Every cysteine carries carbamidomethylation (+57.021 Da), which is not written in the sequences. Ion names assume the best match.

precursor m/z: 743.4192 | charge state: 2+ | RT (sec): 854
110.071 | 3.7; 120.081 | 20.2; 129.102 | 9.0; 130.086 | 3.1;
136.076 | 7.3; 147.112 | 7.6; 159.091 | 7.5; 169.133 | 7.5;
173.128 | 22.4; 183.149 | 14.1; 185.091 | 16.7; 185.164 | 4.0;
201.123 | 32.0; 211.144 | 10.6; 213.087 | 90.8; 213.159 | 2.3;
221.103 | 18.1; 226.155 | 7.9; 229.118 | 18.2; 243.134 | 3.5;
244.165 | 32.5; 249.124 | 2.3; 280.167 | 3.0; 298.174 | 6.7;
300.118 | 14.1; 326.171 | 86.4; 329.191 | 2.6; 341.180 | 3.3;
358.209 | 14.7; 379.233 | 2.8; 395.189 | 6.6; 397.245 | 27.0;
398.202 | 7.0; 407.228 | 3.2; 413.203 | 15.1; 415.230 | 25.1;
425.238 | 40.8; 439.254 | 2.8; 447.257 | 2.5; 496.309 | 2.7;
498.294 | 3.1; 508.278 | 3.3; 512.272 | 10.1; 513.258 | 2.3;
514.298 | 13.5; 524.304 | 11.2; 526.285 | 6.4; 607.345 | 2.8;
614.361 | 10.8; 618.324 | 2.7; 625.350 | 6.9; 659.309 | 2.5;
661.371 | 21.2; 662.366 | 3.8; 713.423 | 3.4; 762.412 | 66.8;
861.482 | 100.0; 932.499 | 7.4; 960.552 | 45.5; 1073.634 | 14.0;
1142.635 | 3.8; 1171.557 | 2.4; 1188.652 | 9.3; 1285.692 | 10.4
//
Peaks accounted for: y8 (861.482), PD internal (213.087), PDL internal (326.171), y7 (762.412), y9 (960.552), PDLV internal (425.238), y2 (244.165), b2 (201.123), y4 (415.230), a2 (173.128), y6 (661.371), immonium F (120.081), DL internal (229.118), SP internal (185.091), b4 (413.203), y3 (358.209), SPD internal (300.118), y10 (1073.634), y5 (514.298), PDLVV internal (524.304), y11 (1188.652), y1-H2O (129.102), y2-H2O (226.155), y1 (147.112), y4-NH3 (398.202), b6 (625.350), b3 (298.174), b4-H2O (395.189), b5 (526.285), LV-CO internal (185.164), y6 M+1 (662.366), y3-NH3 (341.180), b5-H2O (508.278), y1-NH3 (130.086), a5 (498.294), b3-H2O (280.167), b6-H2O (607.345), VVTF internal (447.257), LV internal (213.159), TF internal (249.124)
Candidate peptides: {"LSPDLVVTFVGNPK": "99%"}
PTMs: none
Precursor error: -0.0 ppm
Explained intensity: 83%
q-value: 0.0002
Precursor neutral mass: 1484.824 Da
Residues whose order the peaks leave open: L1-S2

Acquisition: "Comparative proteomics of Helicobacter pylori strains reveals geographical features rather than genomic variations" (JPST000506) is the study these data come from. Peptides were generated by digestion with trypsin.